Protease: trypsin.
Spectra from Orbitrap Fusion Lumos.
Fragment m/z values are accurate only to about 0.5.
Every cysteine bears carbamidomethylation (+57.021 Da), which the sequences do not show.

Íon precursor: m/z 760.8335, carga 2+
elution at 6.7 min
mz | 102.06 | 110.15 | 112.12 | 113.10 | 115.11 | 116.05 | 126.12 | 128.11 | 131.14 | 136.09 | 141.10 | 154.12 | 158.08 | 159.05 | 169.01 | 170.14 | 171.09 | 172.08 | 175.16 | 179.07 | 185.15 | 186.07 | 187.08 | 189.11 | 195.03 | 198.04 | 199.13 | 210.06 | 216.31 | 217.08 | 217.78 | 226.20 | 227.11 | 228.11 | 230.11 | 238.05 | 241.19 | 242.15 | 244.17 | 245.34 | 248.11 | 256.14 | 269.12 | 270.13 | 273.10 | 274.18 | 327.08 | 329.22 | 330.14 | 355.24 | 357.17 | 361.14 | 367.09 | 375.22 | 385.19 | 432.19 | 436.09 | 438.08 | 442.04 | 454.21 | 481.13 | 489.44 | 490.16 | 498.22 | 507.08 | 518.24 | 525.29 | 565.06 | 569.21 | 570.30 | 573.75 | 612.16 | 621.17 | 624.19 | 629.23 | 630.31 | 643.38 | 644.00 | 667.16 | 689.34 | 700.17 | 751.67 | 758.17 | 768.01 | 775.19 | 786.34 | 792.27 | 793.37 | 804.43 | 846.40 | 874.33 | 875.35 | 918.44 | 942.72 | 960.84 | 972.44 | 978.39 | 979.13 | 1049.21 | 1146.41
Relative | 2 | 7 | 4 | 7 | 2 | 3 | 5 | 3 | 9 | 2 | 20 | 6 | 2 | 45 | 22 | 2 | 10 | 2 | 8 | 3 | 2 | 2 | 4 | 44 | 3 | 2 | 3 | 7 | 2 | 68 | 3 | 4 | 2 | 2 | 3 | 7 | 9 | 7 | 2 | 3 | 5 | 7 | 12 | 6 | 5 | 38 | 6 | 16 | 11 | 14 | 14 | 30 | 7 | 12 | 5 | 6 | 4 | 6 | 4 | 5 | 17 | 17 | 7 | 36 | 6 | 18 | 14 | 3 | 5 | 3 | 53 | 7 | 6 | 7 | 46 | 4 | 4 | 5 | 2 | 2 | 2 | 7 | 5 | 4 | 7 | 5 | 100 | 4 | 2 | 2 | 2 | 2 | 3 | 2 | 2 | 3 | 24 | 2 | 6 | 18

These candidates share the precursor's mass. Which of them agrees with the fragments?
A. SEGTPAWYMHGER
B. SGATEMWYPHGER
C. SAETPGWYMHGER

Option A: SEGTPAWYMHGER. Matched b and y ions by option: 15 for A, 5 for B and 9 for C.

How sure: firm
What each peak is: {"175.16": "y1 +R", "361.14": "y3 +GE", "498.22": "y4 +H", "629.23": "y5 +M", "792.27": "y6 +Y", "978.39": "y7 +W", "1146.41": "y9 +PA", "573.75": "y9^2", "217.08": "b2 +SE", "274.18": "b3 +G", "375.22": "b4 +T", "158.08": "y1-NH3", "199.13": "b2-H2O", "256.14": "b3-H2O", "357.17": "b4-H2O", "454.21": "b5-H2O", "874.33": "b8-H2O", "189.11": "a2", "525.29": "y8^2 or b6-H2O", "110.15": "H immonium", "136.09": "Y immonium", "159.05": "W immonium", "630.31": "y5 M+1", "793.37": "y6 M+1"}